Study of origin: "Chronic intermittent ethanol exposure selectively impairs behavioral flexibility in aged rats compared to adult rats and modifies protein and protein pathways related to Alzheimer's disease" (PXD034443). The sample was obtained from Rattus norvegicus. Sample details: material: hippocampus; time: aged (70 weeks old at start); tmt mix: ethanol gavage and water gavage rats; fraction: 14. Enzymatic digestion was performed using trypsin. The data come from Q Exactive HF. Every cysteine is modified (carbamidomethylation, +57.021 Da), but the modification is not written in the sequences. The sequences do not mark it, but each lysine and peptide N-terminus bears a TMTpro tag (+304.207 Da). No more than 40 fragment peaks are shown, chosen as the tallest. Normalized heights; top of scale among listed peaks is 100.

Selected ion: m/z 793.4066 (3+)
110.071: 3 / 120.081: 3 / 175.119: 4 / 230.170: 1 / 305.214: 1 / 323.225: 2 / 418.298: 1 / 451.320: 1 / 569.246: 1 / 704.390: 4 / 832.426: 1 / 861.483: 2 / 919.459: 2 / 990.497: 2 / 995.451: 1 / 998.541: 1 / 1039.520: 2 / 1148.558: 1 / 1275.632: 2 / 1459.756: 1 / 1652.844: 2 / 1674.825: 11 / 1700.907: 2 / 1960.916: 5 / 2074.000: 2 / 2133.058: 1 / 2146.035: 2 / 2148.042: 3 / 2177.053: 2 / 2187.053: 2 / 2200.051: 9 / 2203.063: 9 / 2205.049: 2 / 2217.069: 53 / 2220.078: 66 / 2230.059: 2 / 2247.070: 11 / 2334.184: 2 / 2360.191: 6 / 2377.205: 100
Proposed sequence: unassigned
Observed mass: 2377.198 Da